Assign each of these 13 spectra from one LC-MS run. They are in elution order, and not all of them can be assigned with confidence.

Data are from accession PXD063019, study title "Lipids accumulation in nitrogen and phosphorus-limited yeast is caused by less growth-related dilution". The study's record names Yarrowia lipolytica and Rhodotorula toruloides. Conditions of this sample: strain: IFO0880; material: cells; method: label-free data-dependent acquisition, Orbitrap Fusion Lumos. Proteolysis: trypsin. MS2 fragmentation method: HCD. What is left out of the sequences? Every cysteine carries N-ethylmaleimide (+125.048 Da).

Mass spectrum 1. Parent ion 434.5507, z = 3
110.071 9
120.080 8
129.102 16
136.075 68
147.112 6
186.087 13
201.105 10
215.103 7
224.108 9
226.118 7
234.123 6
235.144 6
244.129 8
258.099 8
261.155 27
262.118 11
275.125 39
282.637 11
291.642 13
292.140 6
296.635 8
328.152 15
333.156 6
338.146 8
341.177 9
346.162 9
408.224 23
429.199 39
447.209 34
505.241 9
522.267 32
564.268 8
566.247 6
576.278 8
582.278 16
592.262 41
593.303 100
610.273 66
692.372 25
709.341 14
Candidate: HHATYVANFNK
Match confidence: 0.99
Chemical formula: C59H84N18O16
Monoisotopic mass: 1300.6313 Da
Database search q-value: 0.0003
Marked peaks: 110.071 = immonium H, 120.080 = immonium F, 129.102 = y1-H2O, 136.075 = immonium Y, 147.112 = y1, 186.087 = internal-AN, 215.103 = b4-H2O^2+, 224.108 = b4^2+, 234.123 = internal-NF-CO, 244.129 = y2-NH3, 261.155 = y2, 262.118 = internal-NF, 275.125 = b2, 296.635 = b5-H2O^2+, 328.152 = b3-H2O, 333.156 = internal-ANF, 346.162 = b3, 408.224 = y3, 429.199 = b4-H2O, 447.209 = b4, 505.241 = y4-NH3, 522.267 = y4, 576.278 = y5-NH3, 582.278 = a5, 592.262 = b5-H2O, 593.303 = y5, 610.273 = b5, 692.372 = y6, 709.341 = b6

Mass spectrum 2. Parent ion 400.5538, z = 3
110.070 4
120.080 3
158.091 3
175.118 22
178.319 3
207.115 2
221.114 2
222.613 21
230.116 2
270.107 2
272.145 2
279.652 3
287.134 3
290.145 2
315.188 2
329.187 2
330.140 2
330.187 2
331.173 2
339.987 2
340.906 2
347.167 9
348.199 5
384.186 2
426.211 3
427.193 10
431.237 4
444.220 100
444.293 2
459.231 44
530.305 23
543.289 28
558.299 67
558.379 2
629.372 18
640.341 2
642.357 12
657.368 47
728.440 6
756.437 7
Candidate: RSSQVVVPGDR
Match confidence: 0.99
Chemical formula: C49H86N18O17
Monoisotopic mass: 1198.6418 Da
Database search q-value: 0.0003
Marked peaks: 158.091 = y1-NH3, 175.118 = y1, 221.114 = b4-H2O^2+, 222.613 = y4^2+, 230.116 = b4^2+, 270.107 = internal-PGD, 272.145 = y5^2+, 279.652 = b5^2+, 290.145 = y2, 329.187 = b6^2+, 330.140 = y3-NH3, 331.173 = b3, 347.167 = y3, 426.211 = y4-H2O, 427.193 = y4-NH3, 431.237 = a4, 444.220 = y4, 459.231 = b4, 530.305 = a5, 543.289 = y5, 558.299 = b5, 629.372 = a6, 640.341 = b6-NH3, 642.357 = y6, 657.368 = b6, 728.440 = a7, 756.437 = b7

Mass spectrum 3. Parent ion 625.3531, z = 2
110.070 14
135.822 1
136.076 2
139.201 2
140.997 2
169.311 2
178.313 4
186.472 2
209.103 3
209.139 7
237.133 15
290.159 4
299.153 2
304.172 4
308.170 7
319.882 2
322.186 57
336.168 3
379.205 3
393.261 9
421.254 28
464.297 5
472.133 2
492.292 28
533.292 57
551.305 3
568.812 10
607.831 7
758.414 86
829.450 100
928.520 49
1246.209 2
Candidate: LAHVAPTAVSQR
Match confidence: 0.90
Chemical formula: C54H92N18O16
Monoisotopic mass: 1248.6939 Da
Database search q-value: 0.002
Marked peaks: 110.070 = immonium H, 209.103 = internal-AH, 209.139 = internal-HV-CO, 237.133 = internal-HV, 308.170 = internal-AHV, 322.186 = b3, 379.205 = internal-AHVA, 393.261 = a4, 421.254 = b4, 464.297 = a5, 492.292 = b5, 533.292 = y10^2+, 568.812 = y11^2+, 758.414 = y7, 829.450 = y8, 928.520 = y9

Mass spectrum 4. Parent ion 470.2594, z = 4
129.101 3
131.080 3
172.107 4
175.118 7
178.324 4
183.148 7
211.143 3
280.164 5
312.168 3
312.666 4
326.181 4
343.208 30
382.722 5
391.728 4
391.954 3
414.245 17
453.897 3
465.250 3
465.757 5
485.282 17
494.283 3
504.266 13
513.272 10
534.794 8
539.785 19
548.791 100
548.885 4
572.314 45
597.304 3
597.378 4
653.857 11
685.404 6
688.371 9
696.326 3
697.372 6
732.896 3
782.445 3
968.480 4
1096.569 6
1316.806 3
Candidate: KPSRPSTPSSAPLSAAPAR
Match confidence: 0.90
Chemical formula: C80H136N26O26
Monoisotopic mass: 1877.0119 Da
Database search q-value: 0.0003
Marked peaks: 172.107 = y3^2+, 175.118 = y1, 183.148 = internal-PL-CO, 211.143 = internal-PL, 326.181 = y3-NH3, 343.208 = y3, 382.722 = y8-H2O^2+, 391.728 = y8^2+, 414.245 = y4, 465.250 = b14^3+, 465.757 = precursor-H2O^4+, 485.282 = y5, 504.266 = b10-H2O^2+, 513.272 = b10^2+, 539.785 = b11-H2O^2+, 548.791 = b11^2+, 572.314 = y6, 653.857 = b13^2+, 685.404 = y7, 688.371 = b14-H2O^2+, 697.372 = b14^2+, 732.896 = b15^2+, 782.445 = y8, 1096.569 = b11

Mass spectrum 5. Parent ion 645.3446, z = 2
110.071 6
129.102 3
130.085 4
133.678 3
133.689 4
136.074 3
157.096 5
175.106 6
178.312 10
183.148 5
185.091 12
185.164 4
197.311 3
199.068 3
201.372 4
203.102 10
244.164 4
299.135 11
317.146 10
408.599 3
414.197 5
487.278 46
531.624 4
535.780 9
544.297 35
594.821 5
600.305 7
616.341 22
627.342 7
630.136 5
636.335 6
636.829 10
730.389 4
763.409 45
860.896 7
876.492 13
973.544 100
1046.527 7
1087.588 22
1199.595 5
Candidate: TTNPLFESRPK
Match confidence: 0.99
Chemical formula: C57H92N16O18
Monoisotopic mass: 1288.6776 Da
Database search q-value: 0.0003
Marked peaks: 129.102 = y1-H2O, 130.085 = y1-NH3, 175.106 = a2, 185.091 = b2-H2O, 203.102 = b2, 244.164 = y2, 299.135 = b3-H2O, 317.146 = b3, 414.197 = b4, 487.278 = y8^2+, 535.780 = y9-NH3^2+, 544.297 = y9^2+, 594.821 = y10^2+, 616.341 = y5, 636.335 = precursor-H2O^2+, 636.829 = precursor-NH3^2+, 730.389 = internal-PLFESR, 763.409 = y6, 876.492 = y7, 973.544 = y8, 1046.527 = b9, 1087.588 = y9

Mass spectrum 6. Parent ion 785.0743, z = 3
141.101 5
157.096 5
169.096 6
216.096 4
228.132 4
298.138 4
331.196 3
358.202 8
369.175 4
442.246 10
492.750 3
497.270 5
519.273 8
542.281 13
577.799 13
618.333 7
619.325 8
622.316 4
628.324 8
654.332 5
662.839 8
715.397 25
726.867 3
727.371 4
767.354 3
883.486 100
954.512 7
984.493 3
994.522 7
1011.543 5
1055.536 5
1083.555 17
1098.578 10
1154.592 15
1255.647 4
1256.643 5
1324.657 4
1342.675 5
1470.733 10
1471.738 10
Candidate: VGAFSRPAPAEATSQPAPVSTSPK
Match confidence: 0.99
Chemical formula: C103H165N29O34
Monoisotopic mass: 2352.2074 Da
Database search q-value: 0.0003
Protein: Uncharacterized protein (AAT19DRAFT_14994, A0A2T0A9E6)
Marked peaks: 141.101 = internal-PA-CO, 157.096 = b2, 169.096 = internal-PA, 216.096 = internal-SQ, 228.132 = b3, 298.138 = internal-PAE, 331.196 = y3, 358.202 = b7^2+, 369.175 = internal-APAE, 442.246 = b9^2+, 497.270 = y10-H2O^2+, 519.273 = y5, 542.281 = b11^2+, 577.799 = b12^2+, 618.333 = b6, 619.325 = b13-H2O^2+, 628.324 = b13^2+, 662.839 = b14-H2O^2+, 715.397 = b7, 726.867 = b15-H2O^2+, 727.371 = b15-H2O^2+ isotope, 883.486 = b9, 954.512 = b10, 994.522 = y10-NH3, 1011.543 = y10, 1055.536 = b22^2+, 1083.555 = b11, 1098.578 = y11, 1154.592 = b12, 1255.647 = b13, 1256.643 = b13 isotope, 1324.657 = b14-H2O, 1342.675 = b14, 1470.733 = b15, 1471.738 = b15 isotope

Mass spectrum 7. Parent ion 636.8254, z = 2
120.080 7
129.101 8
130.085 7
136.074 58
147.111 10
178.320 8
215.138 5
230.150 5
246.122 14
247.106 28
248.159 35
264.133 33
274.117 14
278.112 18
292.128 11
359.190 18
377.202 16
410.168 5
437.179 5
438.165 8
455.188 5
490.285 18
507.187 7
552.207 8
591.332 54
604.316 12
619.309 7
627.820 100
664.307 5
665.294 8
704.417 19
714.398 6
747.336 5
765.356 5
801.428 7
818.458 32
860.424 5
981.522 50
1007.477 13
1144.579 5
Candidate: QYYNITIETK
Match confidence: 0.99
Chemical formula: C58H89N13O19
Monoisotopic mass: 1271.6398 Da
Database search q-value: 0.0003
Marked peaks: 129.101 = y1-H2O, 130.085 = y1-NH3, 136.074 = immonium Y, 147.111 = y1, 215.138 = internal-IT, 230.150 = y2-H2O, 248.159 = y2, 264.133 = a2, 274.117 = b2-H2O, 278.112 = internal-YN, 292.128 = b2, 359.190 = y3-H2O, 377.202 = y3, 437.179 = b3-H2O, 438.165 = b3-NH3, 455.188 = b3, 490.285 = y4, 552.207 = b4-NH3, 591.332 = y5, 627.820 = precursor-H2O^2+, 664.307 = b5-H2O, 665.294 = b5-NH3, 704.417 = y6, 765.356 = b6-H2O, 801.428 = y7-NH3, 818.458 = y7, 981.522 = y8, 1007.477 = b8-H2O, 1144.579 = y9

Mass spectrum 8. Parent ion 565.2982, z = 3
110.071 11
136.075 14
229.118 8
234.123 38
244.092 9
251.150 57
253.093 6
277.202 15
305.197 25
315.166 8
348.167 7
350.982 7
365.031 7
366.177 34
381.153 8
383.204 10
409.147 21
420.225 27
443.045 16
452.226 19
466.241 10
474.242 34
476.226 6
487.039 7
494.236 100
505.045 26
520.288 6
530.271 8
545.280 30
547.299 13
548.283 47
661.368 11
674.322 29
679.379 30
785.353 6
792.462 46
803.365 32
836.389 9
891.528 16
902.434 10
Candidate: IHVESLLVEEAGNQR
Match confidence: 0.99
Chemical formula: C72H120N22O25
Monoisotopic mass: 1692.8795 Da
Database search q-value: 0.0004
Marked peaks: 110.071 = immonium H, 229.118 = internal-VE, 251.150 = b2, 348.167 = internal-HVE-H2O, 366.177 = internal-HVE, 474.242 = y4, 545.280 = y5, 548.283 = b5-H2O, 661.368 = b6-H2O, 674.322 = y6, 679.379 = b6, 785.353 = y7-H2O, 792.462 = b7, 803.365 = y7, 891.528 = b8, 902.434 = y8

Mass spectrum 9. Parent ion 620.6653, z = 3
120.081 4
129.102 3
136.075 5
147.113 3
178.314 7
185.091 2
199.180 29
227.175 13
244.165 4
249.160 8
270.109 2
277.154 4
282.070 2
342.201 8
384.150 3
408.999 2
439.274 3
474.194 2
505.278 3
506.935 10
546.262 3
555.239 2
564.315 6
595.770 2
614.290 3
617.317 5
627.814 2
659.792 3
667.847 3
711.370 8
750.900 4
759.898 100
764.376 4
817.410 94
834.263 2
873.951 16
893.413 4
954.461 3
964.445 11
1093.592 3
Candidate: LLDPSTFVGRAPEQTTK
Match confidence: 0.90
Chemical formula: C82H134N22O27
Monoisotopic mass: 1858.9789 Da
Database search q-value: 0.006
Marked peaks: 120.081 = immonium F, 129.102 = y1-H2O, 147.113 = y1, 185.091 = internal-PS, 199.180 = a2, 227.175 = b2, 342.201 = b3, 506.935 = y14^3+, 711.370 = y13^2+, 759.898 = y14^2+, 817.410 = y15^2+, 873.951 = y16^2+

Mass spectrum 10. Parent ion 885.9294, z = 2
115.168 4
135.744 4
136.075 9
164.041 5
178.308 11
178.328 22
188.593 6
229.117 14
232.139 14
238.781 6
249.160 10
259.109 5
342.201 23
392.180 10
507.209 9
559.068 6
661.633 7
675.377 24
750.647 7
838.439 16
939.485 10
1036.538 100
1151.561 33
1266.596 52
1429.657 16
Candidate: LDLYDDPTYSGSLVGR
Match confidence: 0.99
Chemical formula: C78H119N19O28
Monoisotopic mass: 1769.8472 Da
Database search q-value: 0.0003
Protein: SRR1-like domain-containing protein (FGENESH: predicted gene_7.64, A0A0K3CFV1)
Marked peaks: 136.075 = immonium Y, 229.117 = b2, 232.139 = y2, 342.201 = b3, 392.180 = internal-DLY, 507.209 = internal-DLYD, 675.377 = y7, 838.439 = y8, 939.485 = y9, 1036.538 = y10, 1151.561 = y11, 1266.596 = y12, 1429.657 = y13

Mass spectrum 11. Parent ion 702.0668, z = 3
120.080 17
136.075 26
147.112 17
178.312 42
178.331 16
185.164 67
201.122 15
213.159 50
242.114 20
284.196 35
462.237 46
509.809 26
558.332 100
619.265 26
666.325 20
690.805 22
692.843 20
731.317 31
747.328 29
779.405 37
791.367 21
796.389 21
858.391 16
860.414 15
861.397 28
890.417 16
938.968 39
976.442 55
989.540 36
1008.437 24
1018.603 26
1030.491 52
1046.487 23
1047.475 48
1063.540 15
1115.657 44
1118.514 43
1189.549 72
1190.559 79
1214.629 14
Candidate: HLAAASDLPLPPPPLATVPAR
Match confidence: 0.60
Also possible: none of these, 0.40
Marked peaks: 509.809 = y10^2+, 558.332 = y11^2+, 666.325 = b7, 779.405 = b8, 989.540 = b10, 1018.603 = y10, 1115.657 = y11

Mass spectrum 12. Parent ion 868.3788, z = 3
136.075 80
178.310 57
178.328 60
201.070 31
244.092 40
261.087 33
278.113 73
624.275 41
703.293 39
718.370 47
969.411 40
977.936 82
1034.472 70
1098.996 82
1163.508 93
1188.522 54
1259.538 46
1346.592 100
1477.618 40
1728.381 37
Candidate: YNEELTQTFMSANQCTGFHTR
Match confidence: 0.90
Chemical formula: C111H163N31O38S2
Monoisotopic mass: 2602.1217 Da
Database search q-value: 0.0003
Marked peaks: 136.075 = immonium Y, 244.092 = internal-NE, 261.087 = b2-NH3, 278.113 = b2, 718.370 = y6, 969.411 = y16-NH3^2+, 977.936 = y16^2+, 1034.472 = y17^2+, 1098.996 = y18^2+, 1163.508 = y19^2+, 1188.522 = y9, 1259.538 = y10, 1346.592 = y11, 1477.618 = y12

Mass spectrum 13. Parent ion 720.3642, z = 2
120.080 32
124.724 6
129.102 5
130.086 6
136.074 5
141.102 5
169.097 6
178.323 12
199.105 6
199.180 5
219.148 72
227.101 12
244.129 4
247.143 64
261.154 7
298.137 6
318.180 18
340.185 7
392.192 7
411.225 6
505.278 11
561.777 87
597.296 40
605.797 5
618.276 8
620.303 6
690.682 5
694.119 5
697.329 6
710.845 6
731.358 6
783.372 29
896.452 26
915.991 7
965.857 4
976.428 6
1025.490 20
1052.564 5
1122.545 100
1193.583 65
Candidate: FVAPEIYDLMNK
Match confidence: 0.99
Chemical formula: C67H102N14O19S
Monoisotopic mass: 1438.7166 Da
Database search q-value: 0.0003
Marked peaks: 120.080 = immonium F, 129.102 = y1-H2O, 130.086 = y1-NH3, 136.074 = immonium Y, 141.102 = internal-AP-CO, 169.097 = internal-AP, 199.105 = internal-PE-CO, 219.148 = a2, 227.101 = internal-PE, 244.129 = y2-NH3, 247.143 = b2, 261.154 = y2, 298.137 = internal-APE, 318.180 = b3, 340.185 = internal-PEI, 392.192 = y3, 411.225 = internal-APEI, 505.278 = y4, 561.777 = y9^2+, 597.296 = y10^2+, 618.276 = internal-PEIYD, 620.303 = y5, 731.358 = internal-PEIYDL, 783.372 = y6, 896.452 = y7, 1025.490 = y8, 1122.545 = y9, 1193.583 = y10